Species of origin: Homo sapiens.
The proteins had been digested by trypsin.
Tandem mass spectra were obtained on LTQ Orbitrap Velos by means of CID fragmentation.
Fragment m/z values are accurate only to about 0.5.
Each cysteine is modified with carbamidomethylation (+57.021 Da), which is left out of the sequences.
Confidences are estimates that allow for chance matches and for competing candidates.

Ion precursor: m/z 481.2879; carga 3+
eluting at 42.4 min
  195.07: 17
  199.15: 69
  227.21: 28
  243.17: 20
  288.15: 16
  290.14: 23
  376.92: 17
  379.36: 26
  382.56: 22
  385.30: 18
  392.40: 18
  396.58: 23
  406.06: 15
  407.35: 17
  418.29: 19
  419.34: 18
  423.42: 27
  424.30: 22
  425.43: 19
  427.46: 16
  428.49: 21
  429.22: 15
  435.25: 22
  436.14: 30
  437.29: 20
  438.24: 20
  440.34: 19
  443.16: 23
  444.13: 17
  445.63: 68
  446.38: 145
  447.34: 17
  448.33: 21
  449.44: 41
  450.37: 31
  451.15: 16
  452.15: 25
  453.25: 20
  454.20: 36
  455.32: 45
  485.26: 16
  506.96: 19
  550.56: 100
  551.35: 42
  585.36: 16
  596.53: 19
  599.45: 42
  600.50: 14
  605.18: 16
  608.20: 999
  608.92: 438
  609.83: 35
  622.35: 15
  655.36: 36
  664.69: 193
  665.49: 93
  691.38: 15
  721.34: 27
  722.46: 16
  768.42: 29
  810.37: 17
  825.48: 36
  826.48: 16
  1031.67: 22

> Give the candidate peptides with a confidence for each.
IIDSVR[+10.0083]GELQK[+8.0142]R[+10.0083]
Confidence: confident
Lower-ranked matches: n/a

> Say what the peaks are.
608.20 is y10^2, 664.69 is y11^2, 550.56 is y9^2, 199.15 is a2, 227.21 is b2

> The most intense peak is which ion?
m/z 608.20 represents y10^2, namely the last 10 residues (DSVRGELQKR), charge 2+.

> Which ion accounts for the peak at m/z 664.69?
m/z 664.69 is due to y11^2, that is, the last 11 residues (IDSVRGELQKR), charge 2+.

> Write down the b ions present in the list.
b2.